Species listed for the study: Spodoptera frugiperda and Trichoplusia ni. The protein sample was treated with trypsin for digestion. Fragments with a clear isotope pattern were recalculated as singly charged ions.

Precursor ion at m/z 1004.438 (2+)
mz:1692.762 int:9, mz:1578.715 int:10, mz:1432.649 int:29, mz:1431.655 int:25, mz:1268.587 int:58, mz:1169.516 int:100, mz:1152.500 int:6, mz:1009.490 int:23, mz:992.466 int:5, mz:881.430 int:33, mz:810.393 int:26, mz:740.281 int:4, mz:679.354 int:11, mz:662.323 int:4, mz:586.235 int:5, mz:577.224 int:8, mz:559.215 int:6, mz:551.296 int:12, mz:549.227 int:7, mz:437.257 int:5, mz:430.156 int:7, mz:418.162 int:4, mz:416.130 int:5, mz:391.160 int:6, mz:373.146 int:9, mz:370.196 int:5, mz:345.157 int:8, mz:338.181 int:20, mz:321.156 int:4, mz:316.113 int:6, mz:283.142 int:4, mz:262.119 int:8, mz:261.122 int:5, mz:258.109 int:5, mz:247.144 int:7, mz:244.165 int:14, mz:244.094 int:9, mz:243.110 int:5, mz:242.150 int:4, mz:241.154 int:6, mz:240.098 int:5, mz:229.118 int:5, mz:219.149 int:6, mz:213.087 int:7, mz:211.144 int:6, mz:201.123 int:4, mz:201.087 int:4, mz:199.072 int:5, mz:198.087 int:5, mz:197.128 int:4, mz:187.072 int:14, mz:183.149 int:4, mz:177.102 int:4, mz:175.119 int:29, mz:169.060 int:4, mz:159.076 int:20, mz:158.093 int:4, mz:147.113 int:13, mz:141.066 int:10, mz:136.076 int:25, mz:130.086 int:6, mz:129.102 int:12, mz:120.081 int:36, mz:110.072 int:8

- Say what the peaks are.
  120.081 immonium F, 136.076 immonium Y, 158.093 y1-NH3, 159.076 a2, 169.060 b2-H2O, 175.119 y1, 187.072 b2, 201.087 int. AE, 240.098 int. AEG-H2O, 243.110 int. QN, 244.094 int. EGG, 258.109 int. AEG, 262.119 int. GGF, 316.113 b3, 321.156 y2-NH3, 338.181 y2, 391.160 int. EGGF, 430.156 b5, 437.257 y3, 549.227 a6, 551.296 y4, 559.215 b6-H2O, 577.224 b6, 662.323 y5-NH3, 679.354 y5, 740.281 b7, 810.393 y6, 881.430 y7, 992.466 y8-NH3, 1009.490 y8, 1152.500 y9-NH3, 1169.516 y9, 1268.587 y10, 1431.655 y11, 1432.649 y11 iso1, 1578.715 y12, 1692.762 y14

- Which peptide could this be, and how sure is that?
  N(+0.98)AEGGFYVC(+57.02)QAMQNVYR
Confidence: firm

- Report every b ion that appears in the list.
  b2, b3, b5, b6 and b7.

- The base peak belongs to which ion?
  The ion y9 gives the peak at m/z 1169.516; it corresponds to the last 9 residues (CQAMQNVYR), charge 1+.